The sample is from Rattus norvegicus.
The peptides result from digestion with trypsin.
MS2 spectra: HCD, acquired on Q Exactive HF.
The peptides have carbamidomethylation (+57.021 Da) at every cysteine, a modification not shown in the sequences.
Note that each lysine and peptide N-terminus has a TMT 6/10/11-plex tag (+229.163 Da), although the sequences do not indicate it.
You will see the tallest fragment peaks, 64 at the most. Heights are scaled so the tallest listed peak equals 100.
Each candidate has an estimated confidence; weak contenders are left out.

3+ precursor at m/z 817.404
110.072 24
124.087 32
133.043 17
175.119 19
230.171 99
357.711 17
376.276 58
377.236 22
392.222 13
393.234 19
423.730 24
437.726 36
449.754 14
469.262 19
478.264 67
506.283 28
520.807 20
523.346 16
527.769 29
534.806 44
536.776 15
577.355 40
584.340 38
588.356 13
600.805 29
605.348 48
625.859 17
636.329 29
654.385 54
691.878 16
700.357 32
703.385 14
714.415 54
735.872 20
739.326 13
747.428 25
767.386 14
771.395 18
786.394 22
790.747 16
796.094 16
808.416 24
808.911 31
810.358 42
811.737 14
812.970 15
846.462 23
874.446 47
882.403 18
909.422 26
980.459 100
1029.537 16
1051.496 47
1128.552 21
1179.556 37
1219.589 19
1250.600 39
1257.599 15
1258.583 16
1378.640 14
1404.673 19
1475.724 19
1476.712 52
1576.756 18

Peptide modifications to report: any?
Negative.

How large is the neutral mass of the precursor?
Applying (m/z − 1.00728) × 3 yields 2449.190 Da.

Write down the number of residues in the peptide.
The peptide has 19 residues.

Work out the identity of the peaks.
- 175.119: y1 +R
- 739.326: y5
- 810.358: y6 +A
- 909.422: y7 +V
- 980.459: y8 +A
- 1051.496: y9 +A
- 1179.556: y10 +Q
- 1250.600: y11 +A
- 1378.640: y12 +Q
- 1576.756: y14 +PT
- 577.355: b3 +SIF
- 714.415: b4 +H
- 357.711: b4++
- 874.446: b5 +C
- 437.726: b5++
- 536.776: b7++ +PT
- 600.805: b8++ +Q
- 636.329: b9++ +A
- 700.357: b10++ +Q
- 735.872: b11++ +A
- 771.395: b12++ +A
- 527.769: b7-H2O++
- 811.737: parent-NH3+++
- 110.072: immonium H
- 133.043: immonium C(cam)
- 230.171: cleaved tag

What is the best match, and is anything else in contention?
#1 SIFHCPTQAQAAVAQCFER (confidence 99%)

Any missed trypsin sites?
No, none.

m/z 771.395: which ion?
The identity of the m/z 771.395 peak is b12++: the first 12 residues (SIFHCPTQAQAA), charge 2+.

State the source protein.
Kynurenine--oxoglutarate transaminase 1 (Kyat1, Q08415), residues 276 to 294.